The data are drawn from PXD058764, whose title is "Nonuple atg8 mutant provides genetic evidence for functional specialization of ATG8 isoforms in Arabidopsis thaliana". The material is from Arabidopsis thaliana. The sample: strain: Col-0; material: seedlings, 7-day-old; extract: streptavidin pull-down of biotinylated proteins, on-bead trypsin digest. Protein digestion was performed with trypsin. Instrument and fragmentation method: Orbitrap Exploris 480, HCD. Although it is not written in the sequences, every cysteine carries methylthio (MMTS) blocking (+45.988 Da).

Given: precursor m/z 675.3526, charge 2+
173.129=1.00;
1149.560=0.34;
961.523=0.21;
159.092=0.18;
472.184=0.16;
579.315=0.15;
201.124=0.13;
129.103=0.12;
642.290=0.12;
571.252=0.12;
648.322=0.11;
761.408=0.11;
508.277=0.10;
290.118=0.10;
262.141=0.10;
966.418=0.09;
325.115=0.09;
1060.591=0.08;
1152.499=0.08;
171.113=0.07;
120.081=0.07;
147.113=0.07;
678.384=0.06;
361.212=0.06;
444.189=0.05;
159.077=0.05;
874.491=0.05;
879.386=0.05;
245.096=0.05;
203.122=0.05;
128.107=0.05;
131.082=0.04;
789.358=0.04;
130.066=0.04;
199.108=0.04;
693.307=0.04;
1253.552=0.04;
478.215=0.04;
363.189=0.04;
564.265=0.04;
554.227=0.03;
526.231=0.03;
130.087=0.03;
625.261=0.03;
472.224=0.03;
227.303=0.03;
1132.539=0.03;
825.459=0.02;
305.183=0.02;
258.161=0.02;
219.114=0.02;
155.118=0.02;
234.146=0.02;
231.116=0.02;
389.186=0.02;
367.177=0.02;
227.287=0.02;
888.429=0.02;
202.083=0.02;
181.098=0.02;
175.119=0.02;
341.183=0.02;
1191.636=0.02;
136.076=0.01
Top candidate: SAMVSIIGLDSEK
Conf.: 99%
Modified residues: none | Theoretical neutral mass: 1348.6908 Da | Error: -0.1 ppm | Order taken from the database: S1-A2, G8-L9, S11-E12
Annotation: y1-H2O (129.103), y1-NH3 (130.087), a2 (131.082), y1 (147.113), b2 (159.077), b3 (290.118), y3 (363.189), b4 (389.186), y4 (478.215), y6 (648.322), y7 (761.408), y8 (874.491), y9 (961.523), y10 (1060.591), y11 (1191.636)